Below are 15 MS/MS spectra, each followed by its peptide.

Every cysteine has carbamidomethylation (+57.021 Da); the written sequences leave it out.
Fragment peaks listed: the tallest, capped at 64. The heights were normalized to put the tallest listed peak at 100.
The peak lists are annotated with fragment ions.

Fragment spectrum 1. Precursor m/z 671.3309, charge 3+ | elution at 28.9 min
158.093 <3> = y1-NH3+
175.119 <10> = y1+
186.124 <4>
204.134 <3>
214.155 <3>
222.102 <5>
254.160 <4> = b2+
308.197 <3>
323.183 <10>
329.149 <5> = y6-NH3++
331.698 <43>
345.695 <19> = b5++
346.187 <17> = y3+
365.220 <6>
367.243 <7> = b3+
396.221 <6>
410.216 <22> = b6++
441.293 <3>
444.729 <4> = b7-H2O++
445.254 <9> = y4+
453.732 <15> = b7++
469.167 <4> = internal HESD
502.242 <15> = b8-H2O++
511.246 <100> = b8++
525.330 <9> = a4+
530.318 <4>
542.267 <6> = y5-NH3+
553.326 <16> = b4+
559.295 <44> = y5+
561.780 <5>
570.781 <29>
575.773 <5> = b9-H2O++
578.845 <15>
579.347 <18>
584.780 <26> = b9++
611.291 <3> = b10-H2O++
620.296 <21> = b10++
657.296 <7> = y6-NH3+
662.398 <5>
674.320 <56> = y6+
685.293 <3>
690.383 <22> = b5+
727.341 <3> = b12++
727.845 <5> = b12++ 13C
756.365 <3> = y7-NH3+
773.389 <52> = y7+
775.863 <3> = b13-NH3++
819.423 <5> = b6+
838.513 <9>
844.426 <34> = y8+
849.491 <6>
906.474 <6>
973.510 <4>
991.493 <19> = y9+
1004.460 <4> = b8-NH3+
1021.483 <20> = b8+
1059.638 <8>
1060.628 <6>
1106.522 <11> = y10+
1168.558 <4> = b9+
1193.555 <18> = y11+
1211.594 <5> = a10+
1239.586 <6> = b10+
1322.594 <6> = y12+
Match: RPLWHESDFAVDNVGNR
P(correct): 99%
Calculated monoisotopic mass: 2010.9660 Da; Measured neutral mass: 2010.971 Da

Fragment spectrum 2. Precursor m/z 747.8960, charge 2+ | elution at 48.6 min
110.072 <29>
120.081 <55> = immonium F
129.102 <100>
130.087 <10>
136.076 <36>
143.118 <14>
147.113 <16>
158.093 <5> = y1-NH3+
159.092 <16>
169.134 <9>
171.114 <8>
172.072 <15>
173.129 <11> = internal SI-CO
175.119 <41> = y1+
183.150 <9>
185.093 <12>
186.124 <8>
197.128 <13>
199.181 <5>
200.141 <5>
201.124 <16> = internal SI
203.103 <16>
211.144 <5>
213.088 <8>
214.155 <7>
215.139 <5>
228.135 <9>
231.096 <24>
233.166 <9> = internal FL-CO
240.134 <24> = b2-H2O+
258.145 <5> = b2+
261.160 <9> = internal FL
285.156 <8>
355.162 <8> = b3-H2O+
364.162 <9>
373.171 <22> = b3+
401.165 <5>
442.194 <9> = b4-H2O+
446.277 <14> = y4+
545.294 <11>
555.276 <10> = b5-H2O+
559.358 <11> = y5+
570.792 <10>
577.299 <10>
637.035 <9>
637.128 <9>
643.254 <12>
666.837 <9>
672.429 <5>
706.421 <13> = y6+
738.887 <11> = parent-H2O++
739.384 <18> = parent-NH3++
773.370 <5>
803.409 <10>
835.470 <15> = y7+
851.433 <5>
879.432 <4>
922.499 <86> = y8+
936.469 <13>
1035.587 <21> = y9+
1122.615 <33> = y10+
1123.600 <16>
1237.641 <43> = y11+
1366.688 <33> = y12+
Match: KEDSISEFLSLAR
P(correct): 99%
Calculated monoisotopic mass: 1493.7726 Da; Measured neutral mass: 1493.777 Da

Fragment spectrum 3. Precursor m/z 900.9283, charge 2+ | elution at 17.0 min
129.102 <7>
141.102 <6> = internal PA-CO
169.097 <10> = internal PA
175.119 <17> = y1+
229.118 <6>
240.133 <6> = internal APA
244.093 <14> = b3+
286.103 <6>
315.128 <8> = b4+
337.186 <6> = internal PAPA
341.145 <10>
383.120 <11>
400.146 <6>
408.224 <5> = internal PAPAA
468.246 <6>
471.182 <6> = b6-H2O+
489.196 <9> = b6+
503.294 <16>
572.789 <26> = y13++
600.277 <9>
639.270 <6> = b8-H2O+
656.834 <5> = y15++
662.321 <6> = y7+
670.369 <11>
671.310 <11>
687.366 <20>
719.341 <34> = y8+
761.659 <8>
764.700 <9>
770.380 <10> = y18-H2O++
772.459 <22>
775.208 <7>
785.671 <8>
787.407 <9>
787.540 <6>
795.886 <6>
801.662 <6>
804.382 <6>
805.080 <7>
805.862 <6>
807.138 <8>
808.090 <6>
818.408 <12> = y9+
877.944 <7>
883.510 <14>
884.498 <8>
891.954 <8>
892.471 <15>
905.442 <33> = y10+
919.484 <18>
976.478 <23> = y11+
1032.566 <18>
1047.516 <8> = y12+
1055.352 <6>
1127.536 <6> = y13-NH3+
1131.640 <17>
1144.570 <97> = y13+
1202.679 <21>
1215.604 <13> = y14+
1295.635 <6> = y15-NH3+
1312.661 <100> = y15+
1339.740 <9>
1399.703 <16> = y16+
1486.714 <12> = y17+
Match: GDAASSPAPAASVGSSQGGAR
P(correct): 99%
Calculated monoisotopic mass: 1799.8398 Da; Measured neutral mass: 1799.842 Da

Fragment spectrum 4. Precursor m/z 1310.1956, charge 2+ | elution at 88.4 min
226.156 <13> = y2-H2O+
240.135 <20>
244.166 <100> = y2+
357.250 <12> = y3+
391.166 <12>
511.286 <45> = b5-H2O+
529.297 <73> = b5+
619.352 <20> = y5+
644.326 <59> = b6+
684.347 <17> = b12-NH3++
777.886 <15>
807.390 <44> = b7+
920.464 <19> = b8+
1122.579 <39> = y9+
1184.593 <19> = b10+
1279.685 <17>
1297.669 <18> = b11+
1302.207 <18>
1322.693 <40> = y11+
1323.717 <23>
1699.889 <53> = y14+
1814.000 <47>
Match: ASEKLDYITYLSIFDQLFDIPK
P(correct): 90%
Calculated monoisotopic mass: 2618.3520 Da; Measured neutral mass: 2618.377 Da

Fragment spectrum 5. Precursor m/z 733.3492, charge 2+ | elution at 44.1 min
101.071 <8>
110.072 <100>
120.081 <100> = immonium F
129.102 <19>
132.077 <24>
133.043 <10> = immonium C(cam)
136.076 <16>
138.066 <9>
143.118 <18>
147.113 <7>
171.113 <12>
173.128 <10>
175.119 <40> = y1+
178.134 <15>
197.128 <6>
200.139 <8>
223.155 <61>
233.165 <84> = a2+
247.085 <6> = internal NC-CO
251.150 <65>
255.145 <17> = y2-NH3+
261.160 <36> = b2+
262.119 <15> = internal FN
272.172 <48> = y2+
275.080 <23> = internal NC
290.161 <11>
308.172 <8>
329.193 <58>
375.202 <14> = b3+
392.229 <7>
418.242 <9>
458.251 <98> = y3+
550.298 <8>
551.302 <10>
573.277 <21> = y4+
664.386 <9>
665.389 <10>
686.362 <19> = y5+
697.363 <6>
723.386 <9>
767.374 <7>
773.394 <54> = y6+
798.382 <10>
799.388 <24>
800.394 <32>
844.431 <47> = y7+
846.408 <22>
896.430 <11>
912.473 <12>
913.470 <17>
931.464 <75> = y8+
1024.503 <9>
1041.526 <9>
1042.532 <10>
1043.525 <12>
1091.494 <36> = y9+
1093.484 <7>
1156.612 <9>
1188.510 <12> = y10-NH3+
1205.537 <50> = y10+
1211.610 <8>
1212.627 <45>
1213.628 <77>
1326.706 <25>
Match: LFNCSASLDWPR
P(correct): 99%
Calculated monoisotopic mass: 1464.6820 Da; Measured neutral mass: 1464.684 Da

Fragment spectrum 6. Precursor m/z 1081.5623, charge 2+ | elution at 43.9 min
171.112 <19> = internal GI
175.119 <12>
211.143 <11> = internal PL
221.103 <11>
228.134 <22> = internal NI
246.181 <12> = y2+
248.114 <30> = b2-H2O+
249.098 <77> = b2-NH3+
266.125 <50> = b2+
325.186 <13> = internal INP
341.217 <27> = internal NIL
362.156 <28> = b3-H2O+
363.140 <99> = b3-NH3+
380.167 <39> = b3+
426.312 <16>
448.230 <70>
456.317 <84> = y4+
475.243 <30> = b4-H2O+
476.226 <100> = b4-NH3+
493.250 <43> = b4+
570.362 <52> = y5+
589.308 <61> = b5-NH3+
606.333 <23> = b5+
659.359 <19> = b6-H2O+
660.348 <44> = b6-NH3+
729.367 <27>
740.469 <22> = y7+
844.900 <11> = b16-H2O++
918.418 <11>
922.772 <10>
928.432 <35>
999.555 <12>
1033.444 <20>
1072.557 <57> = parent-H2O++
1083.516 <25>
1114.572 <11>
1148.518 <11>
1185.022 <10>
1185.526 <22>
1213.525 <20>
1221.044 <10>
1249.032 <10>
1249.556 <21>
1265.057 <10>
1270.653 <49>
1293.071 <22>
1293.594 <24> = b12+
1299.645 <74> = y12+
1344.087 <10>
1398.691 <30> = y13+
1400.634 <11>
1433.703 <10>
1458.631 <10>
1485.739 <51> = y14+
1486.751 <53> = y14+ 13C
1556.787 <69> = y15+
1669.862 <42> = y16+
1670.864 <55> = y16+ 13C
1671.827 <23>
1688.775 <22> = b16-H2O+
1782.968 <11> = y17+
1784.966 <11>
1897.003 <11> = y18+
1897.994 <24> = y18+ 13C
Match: QHNILASVGEDEEGINPLVK
P(correct): 99%
Calculated monoisotopic mass: 2161.1015 Da; Measured neutral mass: 2161.110 Da

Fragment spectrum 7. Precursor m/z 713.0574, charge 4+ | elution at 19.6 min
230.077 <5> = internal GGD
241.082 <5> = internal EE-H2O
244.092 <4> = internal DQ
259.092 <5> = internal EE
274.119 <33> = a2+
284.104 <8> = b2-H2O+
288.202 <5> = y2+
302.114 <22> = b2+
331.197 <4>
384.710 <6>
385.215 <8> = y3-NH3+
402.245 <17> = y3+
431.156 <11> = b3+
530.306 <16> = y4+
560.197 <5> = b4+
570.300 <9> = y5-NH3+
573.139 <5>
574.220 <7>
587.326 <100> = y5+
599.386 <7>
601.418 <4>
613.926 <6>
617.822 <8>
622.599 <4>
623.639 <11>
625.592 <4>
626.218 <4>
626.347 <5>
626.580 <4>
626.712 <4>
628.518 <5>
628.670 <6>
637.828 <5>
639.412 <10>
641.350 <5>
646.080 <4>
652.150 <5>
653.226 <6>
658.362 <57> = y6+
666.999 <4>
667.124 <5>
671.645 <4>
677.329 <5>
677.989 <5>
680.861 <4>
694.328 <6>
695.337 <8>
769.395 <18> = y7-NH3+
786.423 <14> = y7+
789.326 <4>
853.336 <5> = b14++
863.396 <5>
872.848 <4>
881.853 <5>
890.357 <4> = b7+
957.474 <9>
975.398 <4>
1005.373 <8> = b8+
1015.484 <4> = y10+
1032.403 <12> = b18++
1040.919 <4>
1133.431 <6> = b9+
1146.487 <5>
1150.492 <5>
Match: DWEESKDDQKDAEEEGGDQAGQNIR
P(correct): 99%
Calculated monoisotopic mass: 2848.2020 Da; Measured neutral mass: 2848.200 Da

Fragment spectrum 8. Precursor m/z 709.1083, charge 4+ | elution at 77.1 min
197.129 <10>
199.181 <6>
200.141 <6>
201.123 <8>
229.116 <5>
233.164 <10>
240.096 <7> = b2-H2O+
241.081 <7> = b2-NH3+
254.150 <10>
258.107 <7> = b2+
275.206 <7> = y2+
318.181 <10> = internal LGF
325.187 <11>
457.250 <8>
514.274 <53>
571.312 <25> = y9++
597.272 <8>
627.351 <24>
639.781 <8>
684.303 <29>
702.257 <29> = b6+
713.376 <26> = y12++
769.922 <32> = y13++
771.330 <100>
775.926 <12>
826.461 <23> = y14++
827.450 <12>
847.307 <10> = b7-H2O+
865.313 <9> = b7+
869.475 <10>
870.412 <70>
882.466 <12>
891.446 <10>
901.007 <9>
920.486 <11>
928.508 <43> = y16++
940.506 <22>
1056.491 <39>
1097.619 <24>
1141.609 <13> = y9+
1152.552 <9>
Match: QEDAEEYLGFILNGLHEEMLNLKK
P(correct): 90%
Calculated monoisotopic mass: 2832.4004 Da; Measured neutral mass: 2832.404 Da

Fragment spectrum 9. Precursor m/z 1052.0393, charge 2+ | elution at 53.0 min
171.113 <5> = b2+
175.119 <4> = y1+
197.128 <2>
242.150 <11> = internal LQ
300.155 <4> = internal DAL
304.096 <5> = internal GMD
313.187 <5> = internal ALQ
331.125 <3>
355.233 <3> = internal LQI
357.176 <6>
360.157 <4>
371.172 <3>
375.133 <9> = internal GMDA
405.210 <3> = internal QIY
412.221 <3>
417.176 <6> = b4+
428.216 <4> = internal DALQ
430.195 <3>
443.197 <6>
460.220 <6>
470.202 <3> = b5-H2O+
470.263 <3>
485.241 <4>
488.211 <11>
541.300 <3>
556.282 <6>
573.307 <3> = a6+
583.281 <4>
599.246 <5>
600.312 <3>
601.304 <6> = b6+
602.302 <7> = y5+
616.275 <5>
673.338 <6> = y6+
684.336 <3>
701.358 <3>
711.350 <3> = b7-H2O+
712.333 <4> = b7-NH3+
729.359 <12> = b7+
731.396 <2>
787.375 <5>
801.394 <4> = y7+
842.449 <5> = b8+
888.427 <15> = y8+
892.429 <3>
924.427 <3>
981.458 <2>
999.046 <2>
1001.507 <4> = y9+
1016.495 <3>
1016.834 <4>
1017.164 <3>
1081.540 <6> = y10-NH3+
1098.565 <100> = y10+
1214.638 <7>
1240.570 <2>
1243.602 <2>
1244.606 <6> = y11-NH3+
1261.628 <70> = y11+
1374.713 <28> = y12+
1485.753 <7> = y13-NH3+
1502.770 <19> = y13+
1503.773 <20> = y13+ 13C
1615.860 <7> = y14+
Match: IGMDALQIYPISQANANQR
P(correct): 99%
Calculated monoisotopic mass: 2102.0579 Da; Measured neutral mass: 2102.064 Da

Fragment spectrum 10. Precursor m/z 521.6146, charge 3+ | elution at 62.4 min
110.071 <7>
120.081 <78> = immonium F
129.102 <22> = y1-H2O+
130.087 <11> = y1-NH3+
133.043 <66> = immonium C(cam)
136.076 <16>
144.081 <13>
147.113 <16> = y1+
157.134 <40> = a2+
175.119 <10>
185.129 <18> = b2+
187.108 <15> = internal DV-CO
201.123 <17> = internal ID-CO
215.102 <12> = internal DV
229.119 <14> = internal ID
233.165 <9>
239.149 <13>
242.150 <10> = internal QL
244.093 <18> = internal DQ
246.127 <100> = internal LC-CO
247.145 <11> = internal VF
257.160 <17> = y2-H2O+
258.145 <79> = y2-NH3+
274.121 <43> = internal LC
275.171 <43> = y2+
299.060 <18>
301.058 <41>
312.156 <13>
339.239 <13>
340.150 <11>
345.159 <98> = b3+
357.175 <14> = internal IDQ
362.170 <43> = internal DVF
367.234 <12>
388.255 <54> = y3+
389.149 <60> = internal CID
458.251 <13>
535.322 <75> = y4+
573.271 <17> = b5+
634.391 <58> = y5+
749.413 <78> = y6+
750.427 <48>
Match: ALCIDQLDVFLQK
P(correct): 99%
Calculated monoisotopic mass: 1561.8174 Da; Measured neutral mass: 1561.822 Da

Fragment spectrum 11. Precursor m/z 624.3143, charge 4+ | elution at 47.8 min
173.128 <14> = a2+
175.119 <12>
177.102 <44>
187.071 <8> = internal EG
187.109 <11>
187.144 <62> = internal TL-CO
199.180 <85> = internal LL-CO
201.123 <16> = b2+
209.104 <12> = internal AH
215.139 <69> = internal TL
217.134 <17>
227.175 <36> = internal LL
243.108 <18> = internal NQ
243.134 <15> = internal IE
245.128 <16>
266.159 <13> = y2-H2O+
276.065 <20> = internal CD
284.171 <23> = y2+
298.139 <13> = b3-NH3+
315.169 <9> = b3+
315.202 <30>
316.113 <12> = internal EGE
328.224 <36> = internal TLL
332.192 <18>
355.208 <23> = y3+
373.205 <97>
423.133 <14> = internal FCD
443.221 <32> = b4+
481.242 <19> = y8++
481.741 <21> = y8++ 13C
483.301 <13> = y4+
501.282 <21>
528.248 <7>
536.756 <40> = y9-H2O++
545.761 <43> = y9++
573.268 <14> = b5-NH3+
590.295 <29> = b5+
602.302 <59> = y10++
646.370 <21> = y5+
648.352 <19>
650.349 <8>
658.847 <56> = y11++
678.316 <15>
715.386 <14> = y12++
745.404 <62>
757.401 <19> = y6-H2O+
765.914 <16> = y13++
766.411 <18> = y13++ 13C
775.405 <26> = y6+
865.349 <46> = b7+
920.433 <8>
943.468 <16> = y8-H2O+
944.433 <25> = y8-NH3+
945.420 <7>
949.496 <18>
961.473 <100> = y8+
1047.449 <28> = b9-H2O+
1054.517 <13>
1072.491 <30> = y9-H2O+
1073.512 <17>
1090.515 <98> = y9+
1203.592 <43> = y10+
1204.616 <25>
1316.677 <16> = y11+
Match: LSNQFCDVTLLIEGEEYKAHK
P(correct): 99%
Calculated monoisotopic mass: 2493.2210 Da; Measured neutral mass: 2493.228 Da

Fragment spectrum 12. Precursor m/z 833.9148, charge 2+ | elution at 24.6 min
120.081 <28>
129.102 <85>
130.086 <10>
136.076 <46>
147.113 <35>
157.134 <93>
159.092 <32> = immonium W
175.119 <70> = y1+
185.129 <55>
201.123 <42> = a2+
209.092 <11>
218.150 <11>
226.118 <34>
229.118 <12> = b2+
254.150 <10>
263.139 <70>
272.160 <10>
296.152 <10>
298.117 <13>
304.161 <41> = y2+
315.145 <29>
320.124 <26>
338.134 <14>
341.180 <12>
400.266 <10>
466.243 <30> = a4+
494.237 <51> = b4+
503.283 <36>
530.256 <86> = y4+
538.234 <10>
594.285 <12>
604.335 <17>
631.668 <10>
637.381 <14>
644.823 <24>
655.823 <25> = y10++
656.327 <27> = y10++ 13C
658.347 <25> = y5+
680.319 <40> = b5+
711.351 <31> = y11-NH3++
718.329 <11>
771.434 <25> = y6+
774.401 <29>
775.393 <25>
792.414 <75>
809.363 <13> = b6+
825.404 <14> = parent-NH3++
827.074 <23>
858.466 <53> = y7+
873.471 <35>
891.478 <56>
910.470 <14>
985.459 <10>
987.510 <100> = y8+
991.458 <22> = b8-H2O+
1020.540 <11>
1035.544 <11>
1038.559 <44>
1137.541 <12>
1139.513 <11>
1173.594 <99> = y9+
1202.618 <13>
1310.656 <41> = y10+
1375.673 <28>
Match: DIQHWESLKPEER
P(correct): 99%
Calculated monoisotopic mass: 1665.8111 Da; Measured neutral mass: 1665.815 Da

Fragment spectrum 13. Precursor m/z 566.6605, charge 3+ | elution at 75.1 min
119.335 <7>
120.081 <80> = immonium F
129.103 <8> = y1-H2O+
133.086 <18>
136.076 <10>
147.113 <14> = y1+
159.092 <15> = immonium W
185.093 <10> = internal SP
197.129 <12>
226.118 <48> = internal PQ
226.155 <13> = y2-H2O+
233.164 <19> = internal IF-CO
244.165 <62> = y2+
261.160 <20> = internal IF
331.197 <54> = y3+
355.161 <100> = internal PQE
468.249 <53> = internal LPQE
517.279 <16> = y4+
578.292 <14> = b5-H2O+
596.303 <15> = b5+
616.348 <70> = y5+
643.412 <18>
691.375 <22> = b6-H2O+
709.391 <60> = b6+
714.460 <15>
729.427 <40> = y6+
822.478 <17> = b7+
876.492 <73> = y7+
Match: QLPQEIIFLVWSPK
P(correct): 99%
Calculated monoisotopic mass: 1696.9552 Da; Measured neutral mass: 1696.960 Da

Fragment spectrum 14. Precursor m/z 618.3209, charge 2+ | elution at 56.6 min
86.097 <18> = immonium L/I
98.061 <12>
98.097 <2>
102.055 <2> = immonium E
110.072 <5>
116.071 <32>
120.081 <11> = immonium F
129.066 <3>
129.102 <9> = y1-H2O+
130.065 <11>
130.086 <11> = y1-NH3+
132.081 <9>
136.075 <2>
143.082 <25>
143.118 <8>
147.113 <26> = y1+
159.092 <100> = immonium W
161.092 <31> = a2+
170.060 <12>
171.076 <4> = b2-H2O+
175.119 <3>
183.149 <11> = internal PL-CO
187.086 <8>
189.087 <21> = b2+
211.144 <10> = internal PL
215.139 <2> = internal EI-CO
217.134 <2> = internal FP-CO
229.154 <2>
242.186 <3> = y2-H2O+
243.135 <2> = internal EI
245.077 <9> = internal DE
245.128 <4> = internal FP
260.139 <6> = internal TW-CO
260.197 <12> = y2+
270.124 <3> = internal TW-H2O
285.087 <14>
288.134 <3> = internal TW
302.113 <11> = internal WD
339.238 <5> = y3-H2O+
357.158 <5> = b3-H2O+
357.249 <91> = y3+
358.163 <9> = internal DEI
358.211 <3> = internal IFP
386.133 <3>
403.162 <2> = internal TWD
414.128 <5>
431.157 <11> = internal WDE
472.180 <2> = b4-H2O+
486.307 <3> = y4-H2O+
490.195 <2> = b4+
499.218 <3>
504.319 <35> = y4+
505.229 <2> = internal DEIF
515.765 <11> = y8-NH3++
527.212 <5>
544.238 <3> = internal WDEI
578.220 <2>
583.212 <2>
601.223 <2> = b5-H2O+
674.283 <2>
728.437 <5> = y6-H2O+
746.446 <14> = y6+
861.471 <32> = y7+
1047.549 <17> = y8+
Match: STWDEIFPLK
P(correct): 99%
Calculated monoisotopic mass: 1234.6234 Da; Measured neutral mass: 1234.627 Da

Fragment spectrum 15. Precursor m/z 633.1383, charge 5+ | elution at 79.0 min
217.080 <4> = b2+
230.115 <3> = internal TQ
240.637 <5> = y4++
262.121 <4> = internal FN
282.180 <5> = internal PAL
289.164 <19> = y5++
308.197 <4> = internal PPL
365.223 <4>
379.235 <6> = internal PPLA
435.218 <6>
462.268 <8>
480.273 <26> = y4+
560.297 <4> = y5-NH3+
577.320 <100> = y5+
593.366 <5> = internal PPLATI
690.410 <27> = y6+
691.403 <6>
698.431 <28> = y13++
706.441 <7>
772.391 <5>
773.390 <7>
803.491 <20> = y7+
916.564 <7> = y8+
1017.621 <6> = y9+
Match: DTPALFNFTTQELSSNPPLATILIPPHAR
P(correct): 90%
Calculated monoisotopic mass: 3160.6557 Da; Measured neutral mass: 3160.655 Da

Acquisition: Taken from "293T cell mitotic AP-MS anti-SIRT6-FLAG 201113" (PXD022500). The sample was taken from Homo sapiens. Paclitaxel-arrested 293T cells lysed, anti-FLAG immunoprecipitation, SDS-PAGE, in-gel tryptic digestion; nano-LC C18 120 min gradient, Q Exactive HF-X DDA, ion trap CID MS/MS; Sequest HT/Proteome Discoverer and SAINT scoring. Conditions of this sample: strain: HEK293T; material: cells; treatment: paclitaxel (mitotic arrest); time: mitosis; medium: DMEM with 10% fetal bovine serum; extract: anti-FLAG immunoprecipitation, in-gel digest. Digestion was done with trypsin. Method used for fragmentation: HCD.